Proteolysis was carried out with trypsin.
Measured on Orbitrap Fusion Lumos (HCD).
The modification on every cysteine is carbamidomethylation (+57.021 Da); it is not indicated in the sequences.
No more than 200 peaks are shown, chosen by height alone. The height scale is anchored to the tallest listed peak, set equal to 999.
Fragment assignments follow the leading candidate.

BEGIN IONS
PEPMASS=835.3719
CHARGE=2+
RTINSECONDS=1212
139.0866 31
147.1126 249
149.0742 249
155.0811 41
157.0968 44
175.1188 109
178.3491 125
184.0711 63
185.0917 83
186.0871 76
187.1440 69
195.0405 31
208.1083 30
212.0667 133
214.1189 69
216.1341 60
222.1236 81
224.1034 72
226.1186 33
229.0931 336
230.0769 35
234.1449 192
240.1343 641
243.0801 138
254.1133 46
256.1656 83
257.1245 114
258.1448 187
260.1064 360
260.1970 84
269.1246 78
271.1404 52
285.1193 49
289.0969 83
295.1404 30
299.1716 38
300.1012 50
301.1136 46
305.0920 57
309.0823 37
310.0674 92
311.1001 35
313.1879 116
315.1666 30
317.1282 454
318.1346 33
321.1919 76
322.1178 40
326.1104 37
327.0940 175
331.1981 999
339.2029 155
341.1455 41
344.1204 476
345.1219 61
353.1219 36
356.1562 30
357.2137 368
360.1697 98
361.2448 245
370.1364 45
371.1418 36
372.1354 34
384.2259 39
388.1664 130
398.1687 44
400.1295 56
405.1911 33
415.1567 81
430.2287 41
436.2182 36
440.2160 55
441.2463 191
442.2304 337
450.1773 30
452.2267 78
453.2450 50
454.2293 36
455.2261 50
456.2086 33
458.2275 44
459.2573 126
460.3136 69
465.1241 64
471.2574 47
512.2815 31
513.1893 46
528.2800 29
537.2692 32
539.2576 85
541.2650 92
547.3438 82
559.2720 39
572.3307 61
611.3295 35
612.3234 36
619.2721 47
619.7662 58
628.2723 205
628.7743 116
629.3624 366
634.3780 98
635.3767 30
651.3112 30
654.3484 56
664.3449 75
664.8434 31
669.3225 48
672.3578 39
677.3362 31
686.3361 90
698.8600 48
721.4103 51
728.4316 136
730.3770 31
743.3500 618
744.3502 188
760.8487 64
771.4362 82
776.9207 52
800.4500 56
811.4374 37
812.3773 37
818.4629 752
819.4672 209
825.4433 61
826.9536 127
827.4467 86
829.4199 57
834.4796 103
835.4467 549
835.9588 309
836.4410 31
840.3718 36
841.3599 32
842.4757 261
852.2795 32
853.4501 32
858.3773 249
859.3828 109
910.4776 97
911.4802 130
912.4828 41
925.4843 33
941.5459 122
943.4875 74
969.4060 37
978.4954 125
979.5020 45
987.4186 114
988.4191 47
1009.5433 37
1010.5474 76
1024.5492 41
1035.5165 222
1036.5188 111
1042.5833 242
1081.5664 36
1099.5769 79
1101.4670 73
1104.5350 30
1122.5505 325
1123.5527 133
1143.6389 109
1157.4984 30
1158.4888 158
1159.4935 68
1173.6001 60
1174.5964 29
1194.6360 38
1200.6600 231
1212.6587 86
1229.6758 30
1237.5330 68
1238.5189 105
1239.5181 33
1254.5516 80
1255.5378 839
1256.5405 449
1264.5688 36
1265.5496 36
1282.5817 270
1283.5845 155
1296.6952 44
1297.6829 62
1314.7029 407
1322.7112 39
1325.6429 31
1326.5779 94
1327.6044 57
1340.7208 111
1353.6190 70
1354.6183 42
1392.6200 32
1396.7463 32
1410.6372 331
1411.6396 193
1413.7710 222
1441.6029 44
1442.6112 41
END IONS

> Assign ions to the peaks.
147.1126: y1 +K | 260.1970: y2 +L | 361.2448: y3 +T | 460.3136: y4 +V | 547.3438: y5 +S | 634.3780: y6 +S | 721.4103: y7 +S | 818.4629: y8 +P | 978.4954: y9 +C | 1035.5165: y10 +G | 1122.5505: y11 +S | 1282.5817: y12 +C | 1353.6190: y13 +A | 1410.6372: y14 +G | 260.1064: b2 +MQ | 317.1282: b3 +G | 388.1664: b4 +A | 852.2795: b8 | 800.4500: y8-H2O | 1104.5350: y11-H2O | 1264.5688: y12-H2O | 1265.5496: y12-NH3 | 1392.6200: y14-H2O | 760.8487: y15-H2O++ | 243.0801: b2-NH3 | 300.1012: b3-NH3 | 360.1697: a4 | 257.1245: internal QGA | 289.0969: internal GAC | 305.0920: internal CSG | 345.1219: internal CPS | 458.2275: internal PSSSV | 465.1241: internal CSGC | 559.2720: internal PSSSVT | 318.1346: b3 isotope | 635.3767: y6 isotope | 819.4672: y8 isotope | 979.5020: y9 isotope | 1036.5188: y10 isotope | 1123.5527: y11 isotope | 1283.5845: y12 isotope | 1354.6183: y13 isotope | 1411.6396: y14 isotope

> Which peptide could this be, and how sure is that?
MQGACSGCPSSSVTLK
Probability: 99%
Likely co-fragmented peptide: EKVNGTTVNVGIQPSK/2 at m/z 835.96, with 234.1449: y2 | 258.1448: b2 | 331.1981: y3 | 357.2137: b3 | 459.2573: y4 | 471.2574: b4 | 528.2800: b5 | 629.3624: y6 | 728.4316: y7 | 730.3770: b7 | 842.4757: y8 | 941.5459: y9 | 943.4875: b9 | 1099.5769: b11 | 1143.6389: y11 | 1200.6600: y12 | 1212.6587: b12 | 1314.7029: y13 | 1340.7208: b13 | 1413.7710: y14